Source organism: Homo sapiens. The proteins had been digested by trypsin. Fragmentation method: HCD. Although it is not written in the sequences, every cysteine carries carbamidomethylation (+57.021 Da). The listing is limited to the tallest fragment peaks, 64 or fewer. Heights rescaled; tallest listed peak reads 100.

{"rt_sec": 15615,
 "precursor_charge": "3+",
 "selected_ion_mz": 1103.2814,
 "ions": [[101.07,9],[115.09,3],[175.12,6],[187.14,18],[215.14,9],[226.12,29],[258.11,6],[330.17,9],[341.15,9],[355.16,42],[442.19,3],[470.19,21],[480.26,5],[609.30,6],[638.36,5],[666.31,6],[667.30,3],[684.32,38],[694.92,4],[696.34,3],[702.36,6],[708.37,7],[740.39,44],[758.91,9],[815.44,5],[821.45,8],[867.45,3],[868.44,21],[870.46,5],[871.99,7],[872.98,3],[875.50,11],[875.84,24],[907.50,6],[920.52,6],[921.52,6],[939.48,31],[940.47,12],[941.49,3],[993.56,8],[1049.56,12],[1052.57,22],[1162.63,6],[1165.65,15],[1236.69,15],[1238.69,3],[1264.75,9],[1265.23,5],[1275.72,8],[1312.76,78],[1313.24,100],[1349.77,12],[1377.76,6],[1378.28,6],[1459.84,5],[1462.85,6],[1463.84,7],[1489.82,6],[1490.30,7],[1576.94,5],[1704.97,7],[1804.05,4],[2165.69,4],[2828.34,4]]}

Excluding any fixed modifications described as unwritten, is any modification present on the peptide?
None.

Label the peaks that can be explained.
{"175.12": "y1 +R", "740.39": "y6", "868.44": "y7 +Q", "939.48": "y8 +A", "1052.57": "y9 +L", "1165.65": "y10 +L", "1236.69": "y11 +A", "1349.77": "y12 +L", "1462.85": "y13 +L", "1704.97": "y15 +EI", "1804.05": "y16 +V", "1312.76": "y23++", "1489.82": "y26++ +PQE", "993.56": "y26+++", "215.14": "b2 +TI", "330.17": "b3 +D", "684.32": "b6 +PQE", "666.31": "b6-H2O", "667.30": "b6-NH3", "187.14": "a2", "226.12": "int(PQ)", "258.11": "int(QE)", "341.15": "int(DPQ)", "355.16": "int(PQE)", "470.19": "int(DPQE)", "480.26": "int(PPWV)", "609.30": "int(PPWVE)", "708.37": "int(PPWVEV)", "101.07": "Imm-Q", "1463.84": "y13 M+1"}

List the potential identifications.
1) TIDPQEPPWVEVLVEILLALLAQPSHLMR, 99%